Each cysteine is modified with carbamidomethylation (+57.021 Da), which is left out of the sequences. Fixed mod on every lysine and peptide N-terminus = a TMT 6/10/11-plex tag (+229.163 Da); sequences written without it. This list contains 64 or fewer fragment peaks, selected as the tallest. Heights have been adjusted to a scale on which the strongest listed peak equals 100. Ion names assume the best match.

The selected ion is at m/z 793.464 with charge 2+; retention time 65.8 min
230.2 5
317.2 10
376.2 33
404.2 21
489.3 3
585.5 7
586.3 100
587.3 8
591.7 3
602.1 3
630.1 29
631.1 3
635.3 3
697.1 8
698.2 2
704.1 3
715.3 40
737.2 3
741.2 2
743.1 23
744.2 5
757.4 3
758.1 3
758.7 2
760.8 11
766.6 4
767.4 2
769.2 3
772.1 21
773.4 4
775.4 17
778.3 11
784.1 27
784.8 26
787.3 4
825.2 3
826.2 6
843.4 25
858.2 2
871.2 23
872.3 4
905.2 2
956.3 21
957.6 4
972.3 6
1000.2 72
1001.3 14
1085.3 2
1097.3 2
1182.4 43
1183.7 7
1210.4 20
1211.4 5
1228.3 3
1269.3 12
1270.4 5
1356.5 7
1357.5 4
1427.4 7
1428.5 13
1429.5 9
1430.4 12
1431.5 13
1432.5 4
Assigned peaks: 586.3 = y3, 1000.2 = b7, 1182.4 = y8, 715.3 = y4, 376.2 = y1, 630.1 = b4, 784.1 = precursor-H2O++, 843.4 = y5, 871.2 = b6, 743.1 = b5, 956.3 = y6, 404.2 = b2, 1210.4 = b9, 1001.3 = b7 isotope, 1269.3 = y9, 317.2 = b1, 587.3 = y3 isotope, 697.1 = y4-H2O, 972.3 = a7, 826.2 = y5-NH3, 1211.4 = b9 isotope, 1270.4 = y9 isotope, 744.2 = b5 isotope, 872.3 = b6 isotope, 602.1 = a4, 635.3 = y9++, 591.7 = y8++, 489.3 = y2, 825.2 = y5-H2O, 631.1 = b4 isotope, 1097.3 = b8, 1085.3 = y7
Best hit: SSPEIQEPIK
Posterior probability: 99%
Other possibilities: none
Chemical formula: C65[13C]8H122N14[15N]2O22 | Backbone bonds with an ion: 9 of 9 | From protein: RAB11-binding protein RELCH (Relch, Q148V7) | Position in protein: 243-252

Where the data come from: This sample is of Mus musculus origin. Lysates acetone precipitated, reduced, alkylated, trypsin digested, TMT labelled and mixed, high pH reversed-phase fractionated into 24 concatenated fractions; nanoLC C18 on Orbitrap Fusion Lumos in SPS-MS3 mode. For digestion, trypsin was used. The method of fragmentation was CID. The fragment scans are low resolution (about ±0.5 m/z).